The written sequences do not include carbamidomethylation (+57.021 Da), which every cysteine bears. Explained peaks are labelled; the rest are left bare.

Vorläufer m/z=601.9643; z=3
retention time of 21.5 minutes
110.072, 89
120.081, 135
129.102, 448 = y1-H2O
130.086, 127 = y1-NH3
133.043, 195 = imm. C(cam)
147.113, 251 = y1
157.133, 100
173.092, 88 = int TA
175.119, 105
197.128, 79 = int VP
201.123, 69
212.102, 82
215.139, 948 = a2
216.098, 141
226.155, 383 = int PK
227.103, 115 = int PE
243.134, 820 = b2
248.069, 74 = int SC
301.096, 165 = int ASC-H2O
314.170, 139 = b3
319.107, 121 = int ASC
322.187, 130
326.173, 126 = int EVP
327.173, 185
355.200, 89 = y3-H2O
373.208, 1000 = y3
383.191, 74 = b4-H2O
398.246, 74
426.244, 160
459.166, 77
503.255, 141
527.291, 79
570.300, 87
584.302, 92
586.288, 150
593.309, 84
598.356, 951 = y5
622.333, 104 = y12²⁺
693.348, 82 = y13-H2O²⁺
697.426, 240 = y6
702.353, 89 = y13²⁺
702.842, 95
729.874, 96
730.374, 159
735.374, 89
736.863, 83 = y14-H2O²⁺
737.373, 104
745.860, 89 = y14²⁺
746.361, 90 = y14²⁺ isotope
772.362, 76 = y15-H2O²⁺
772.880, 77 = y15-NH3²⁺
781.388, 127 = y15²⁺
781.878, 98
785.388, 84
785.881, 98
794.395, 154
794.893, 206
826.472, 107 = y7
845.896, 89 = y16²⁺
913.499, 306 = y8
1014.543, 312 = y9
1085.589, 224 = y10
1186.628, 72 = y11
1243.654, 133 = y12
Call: LEASCGTATSEVPKPEK (very strong)
Modifications: only the fixed ones; Calculated mass: 1802.8720 Da; Precursor mass error: -0.5 ppm; Intensity explained: 73%; Neutral mass: 1802.871 Da

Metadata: Fragmentation mode: HCD. The sample consists of synthetic peptides.